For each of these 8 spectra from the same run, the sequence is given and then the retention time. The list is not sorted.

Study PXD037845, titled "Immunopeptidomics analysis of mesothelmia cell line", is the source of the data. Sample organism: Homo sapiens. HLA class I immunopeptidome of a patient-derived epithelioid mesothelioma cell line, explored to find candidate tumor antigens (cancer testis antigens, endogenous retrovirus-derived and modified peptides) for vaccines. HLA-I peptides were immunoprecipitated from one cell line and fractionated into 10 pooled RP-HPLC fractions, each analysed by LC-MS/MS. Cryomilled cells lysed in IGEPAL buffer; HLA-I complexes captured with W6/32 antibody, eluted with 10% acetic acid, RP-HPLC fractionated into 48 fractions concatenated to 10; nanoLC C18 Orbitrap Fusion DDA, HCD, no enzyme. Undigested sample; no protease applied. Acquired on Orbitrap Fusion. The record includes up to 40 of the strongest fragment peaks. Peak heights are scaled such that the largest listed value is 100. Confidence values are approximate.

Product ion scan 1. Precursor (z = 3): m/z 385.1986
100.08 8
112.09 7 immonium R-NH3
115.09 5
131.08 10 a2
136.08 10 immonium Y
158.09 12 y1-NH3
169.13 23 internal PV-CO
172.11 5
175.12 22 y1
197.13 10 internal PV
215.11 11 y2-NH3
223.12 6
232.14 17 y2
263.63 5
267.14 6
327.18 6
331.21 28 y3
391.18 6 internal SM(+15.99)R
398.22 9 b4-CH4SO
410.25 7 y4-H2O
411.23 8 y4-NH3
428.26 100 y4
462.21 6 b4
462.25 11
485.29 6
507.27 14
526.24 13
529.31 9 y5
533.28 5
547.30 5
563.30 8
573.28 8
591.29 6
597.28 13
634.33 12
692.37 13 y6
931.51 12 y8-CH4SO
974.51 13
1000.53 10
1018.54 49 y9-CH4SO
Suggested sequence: ASM(+15.99)RYTPVGR
Conf.: almost certain, 99%
Not ruled out: none
Recorded at 21.2 min

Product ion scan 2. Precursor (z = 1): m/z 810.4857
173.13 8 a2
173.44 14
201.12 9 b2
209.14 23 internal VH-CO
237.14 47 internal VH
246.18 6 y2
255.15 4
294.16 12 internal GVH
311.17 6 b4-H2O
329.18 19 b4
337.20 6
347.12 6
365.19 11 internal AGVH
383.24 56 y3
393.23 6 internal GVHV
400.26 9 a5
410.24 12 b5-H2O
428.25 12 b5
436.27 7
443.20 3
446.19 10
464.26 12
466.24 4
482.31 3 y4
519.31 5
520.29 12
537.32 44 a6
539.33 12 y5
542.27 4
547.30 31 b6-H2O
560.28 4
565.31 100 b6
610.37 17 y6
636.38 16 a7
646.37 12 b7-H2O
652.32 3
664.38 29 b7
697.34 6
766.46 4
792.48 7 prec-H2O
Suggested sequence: TVAGVHVK
Conf.: almost certain, 99%
Not ruled out: none
Recorded at 24.1 min

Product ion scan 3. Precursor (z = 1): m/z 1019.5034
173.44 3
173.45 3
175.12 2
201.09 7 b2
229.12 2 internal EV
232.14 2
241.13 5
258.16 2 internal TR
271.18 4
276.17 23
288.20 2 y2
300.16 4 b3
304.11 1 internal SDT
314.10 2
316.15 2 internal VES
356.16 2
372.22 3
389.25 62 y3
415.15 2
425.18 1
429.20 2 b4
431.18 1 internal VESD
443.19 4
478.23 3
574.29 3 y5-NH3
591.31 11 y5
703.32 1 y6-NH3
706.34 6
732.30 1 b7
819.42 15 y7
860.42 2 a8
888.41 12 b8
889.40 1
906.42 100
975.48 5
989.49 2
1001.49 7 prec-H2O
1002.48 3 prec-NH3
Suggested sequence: AEVESDTRI
Conf.: almost certain, 99%
Not ruled out: none
Recorded at 28.3 min

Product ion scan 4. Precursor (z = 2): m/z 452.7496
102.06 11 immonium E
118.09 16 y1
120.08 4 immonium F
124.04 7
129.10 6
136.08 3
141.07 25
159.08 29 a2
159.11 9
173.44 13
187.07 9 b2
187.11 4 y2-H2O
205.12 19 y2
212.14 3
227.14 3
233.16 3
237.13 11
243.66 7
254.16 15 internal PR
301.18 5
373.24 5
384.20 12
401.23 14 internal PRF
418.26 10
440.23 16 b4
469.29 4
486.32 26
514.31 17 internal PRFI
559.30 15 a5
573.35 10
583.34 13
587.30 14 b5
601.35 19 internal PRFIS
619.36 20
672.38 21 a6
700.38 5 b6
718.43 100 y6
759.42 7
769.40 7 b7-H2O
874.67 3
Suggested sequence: GEPRFISV
Conf.: almost certain, 99%
Not ruled out: none
Recorded at 48.6 min

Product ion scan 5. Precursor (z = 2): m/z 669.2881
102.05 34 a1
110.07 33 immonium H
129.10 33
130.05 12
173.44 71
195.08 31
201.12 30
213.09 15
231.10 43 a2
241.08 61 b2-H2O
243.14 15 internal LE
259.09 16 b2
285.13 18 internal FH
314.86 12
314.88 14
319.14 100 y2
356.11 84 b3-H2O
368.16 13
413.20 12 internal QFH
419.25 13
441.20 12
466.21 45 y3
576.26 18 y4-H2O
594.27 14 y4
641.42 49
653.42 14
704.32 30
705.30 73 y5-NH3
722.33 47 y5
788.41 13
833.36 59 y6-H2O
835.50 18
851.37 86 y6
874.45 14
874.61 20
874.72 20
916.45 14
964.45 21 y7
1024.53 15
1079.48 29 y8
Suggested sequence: EEDLEQQFHY
Conf.: almost certain, 99%
Not ruled out: none
Recorded at 57.9 min

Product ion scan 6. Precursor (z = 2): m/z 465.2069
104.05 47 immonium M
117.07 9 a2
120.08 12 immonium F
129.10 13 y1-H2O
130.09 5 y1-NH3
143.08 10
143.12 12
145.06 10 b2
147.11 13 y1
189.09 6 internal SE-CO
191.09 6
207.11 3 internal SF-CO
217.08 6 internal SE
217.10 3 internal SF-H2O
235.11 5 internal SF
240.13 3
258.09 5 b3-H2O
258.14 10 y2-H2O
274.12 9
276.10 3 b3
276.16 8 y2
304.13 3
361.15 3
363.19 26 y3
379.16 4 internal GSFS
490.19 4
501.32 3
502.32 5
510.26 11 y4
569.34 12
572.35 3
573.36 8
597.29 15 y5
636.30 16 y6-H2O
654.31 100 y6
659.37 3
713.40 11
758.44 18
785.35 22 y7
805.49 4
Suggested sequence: GSMGSFSEK
Conf.: almost certain, 99%
Not ruled out: none
Recorded at 26.6 min

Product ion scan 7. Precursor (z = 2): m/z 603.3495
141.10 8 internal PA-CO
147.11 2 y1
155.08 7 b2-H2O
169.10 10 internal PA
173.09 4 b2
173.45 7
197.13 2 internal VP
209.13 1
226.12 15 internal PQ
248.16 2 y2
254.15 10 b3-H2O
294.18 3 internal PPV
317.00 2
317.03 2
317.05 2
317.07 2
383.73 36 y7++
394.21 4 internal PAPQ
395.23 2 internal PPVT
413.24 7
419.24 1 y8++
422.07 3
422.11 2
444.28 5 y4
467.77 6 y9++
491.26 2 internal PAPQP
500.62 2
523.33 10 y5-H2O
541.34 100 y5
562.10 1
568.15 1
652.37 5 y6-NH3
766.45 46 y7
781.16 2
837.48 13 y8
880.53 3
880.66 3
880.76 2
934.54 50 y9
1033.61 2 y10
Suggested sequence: ATVPAPQPPVTK
Conf.: almost certain, 99%
Not ruled out: none
Recorded at 34.4 min

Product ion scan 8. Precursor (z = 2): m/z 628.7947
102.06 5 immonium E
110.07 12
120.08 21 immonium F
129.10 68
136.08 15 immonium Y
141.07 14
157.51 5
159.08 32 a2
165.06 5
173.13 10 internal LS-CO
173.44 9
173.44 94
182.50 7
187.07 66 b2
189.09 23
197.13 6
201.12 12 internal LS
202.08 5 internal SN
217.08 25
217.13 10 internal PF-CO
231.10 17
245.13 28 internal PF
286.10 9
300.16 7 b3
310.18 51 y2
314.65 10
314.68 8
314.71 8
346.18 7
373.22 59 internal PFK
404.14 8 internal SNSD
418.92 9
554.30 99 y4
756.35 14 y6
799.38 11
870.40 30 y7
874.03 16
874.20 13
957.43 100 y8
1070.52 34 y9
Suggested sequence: GELSNSDPFKY
Conf.: almost certain, 99%
Not ruled out: none
Recorded at 53.3 min